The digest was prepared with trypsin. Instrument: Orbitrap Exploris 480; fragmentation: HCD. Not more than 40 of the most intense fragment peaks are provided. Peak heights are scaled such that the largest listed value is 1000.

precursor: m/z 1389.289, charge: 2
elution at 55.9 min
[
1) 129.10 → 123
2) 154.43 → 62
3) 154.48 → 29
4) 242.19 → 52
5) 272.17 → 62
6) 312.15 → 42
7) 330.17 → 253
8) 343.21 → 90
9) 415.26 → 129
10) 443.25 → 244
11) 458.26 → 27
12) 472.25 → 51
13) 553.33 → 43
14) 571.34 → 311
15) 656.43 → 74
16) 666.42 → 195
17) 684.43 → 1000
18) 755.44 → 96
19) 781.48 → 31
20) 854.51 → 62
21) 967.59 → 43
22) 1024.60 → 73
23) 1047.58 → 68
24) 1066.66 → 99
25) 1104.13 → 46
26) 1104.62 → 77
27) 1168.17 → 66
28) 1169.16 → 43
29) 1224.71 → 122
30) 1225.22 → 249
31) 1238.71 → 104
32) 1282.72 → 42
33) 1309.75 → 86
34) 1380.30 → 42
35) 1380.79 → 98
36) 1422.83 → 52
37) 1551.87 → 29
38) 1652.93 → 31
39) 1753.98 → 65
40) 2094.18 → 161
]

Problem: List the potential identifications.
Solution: ITDLKLPSGVTTELAGDVIVAIVEAPR
Reliability: secure

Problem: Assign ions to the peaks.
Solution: 242.19 is internal LK; 272.17 is y(2); 312.15 is b(3)-H2O; 330.17 is b(3); 343.21 is y(3); 415.26 is a(4); 443.25 is b(4); 458.26 is internal TDLK; 472.25 is y(4); 553.33 is b(5)-H2O; 571.34 is b(5); 656.43 is a(6); 666.42 is b(6)-H2O; 684.43 is b(6); 755.44 is y(7); 781.48 is b(7); 854.51 is y(8); 967.59 is y(9); 1024.60 is b(10); 1047.58 is b(21)²⁺; 1066.66 is y(10); 1104.13 is b(22)²⁺; 1168.17 is y(23)²⁺; 1224.71 is y(24)²⁺; 1225.22 is y(24)²⁺+i; 1238.71 is y(12); 1309.75 is y(13); 1422.83 is y(14); 1551.87 is y(15); 1652.93 is y(16); 1753.98 is y(17); 2094.18 is b(21)

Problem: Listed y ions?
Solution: y2, y3, y4, y7, y8, y9, y10, y12, y13, y14, y15, y16, y17, y23 and y24.

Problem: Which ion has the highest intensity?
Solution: m/z 684.43 is labelled b(6), which refers to the first 6 residues (ITDLKL), charge 1+.